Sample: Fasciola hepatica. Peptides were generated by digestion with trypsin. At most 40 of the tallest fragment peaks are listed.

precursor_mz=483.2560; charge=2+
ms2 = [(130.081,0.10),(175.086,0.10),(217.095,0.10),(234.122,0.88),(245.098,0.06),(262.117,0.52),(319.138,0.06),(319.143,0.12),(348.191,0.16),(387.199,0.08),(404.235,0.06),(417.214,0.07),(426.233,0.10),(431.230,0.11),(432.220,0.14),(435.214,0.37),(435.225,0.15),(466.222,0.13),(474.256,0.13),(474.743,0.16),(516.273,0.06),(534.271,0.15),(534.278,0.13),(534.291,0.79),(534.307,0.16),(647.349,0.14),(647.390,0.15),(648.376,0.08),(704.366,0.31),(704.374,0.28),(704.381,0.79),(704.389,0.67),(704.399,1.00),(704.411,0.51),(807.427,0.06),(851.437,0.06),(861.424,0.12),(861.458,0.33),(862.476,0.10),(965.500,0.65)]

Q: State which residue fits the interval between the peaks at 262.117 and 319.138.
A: gap=57.021; residue=glycine (G); residue mass=57.021

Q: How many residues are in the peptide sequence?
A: The peptide is 10 residues long.

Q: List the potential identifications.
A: NFGLVSGGSK
How sure: firm, 99%

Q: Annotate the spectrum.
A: 348.19 y4; 435.23 y5; 534.29 y6; 704.39 y8; 426.23 y9^2+; 262.12 b2; 319.14 b3; 432.22 b4; 417.21 y5-H2O; 516.27 y6-H2O; 234.12 a2; 474.26 parent-H2O^2+; 474.74 parent-NH3^2+; 965.50 parent

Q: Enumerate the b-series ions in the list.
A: b2, b3 and b4.

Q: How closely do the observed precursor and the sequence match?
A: Theoretical m/z 483.2562; mass error -0.4 ppm.

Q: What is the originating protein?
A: Cathepsin B-like cysteine proteinase (D915_005957, A0A4E0R4T4), residues 178 to 187.